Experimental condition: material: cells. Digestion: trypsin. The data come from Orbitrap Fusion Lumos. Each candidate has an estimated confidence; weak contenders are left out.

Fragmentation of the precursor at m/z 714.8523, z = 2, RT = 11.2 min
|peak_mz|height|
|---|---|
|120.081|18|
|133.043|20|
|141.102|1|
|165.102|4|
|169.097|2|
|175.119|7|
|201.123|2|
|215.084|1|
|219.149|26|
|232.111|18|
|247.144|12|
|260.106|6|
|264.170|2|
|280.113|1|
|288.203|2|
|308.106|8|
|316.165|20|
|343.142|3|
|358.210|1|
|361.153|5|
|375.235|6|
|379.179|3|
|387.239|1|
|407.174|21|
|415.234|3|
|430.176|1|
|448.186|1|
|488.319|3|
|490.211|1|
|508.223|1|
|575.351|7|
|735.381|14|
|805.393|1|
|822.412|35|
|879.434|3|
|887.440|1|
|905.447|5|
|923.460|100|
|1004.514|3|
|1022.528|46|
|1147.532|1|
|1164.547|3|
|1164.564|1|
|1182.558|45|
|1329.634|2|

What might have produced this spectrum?
VFC[+57.0215]VTSC[+57.0215]SLSLR, probability 0.99

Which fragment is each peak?
120.081 (Imm-F), 133.043 (Imm-C(cam)), 175.119 (y1), 201.123 (int VT), 219.149 (a2), 232.111 (int C[+57.0215]V-CO), 247.144 (b2), 260.106 (int C[+57.0215]V), 280.113 (int FC[+57.0215]-CO), 288.203 (y2), 308.106 (int FC[+57.0215]), 343.142 (int C[+57.0215]VT-H2O), 358.210 (y3-NH3), 361.153 (int C[+57.0215]VT), 375.235 (y3), 379.179 (a3), 407.174 (b3), 448.186 (int C[+57.0215]VTS), 488.319 (y4), 508.223 (int FC[+57.0215]VT), 575.351 (y5), 735.381 (y6), 805.393 (y7-NH3), 822.412 (y7), 905.447 (y8-H2O), 923.460 (y8), 1004.514 (y9-H2O), 1022.528 (y9), 1164.547 (y10-H2O), 1182.558 (y10), 1329.634 (y11)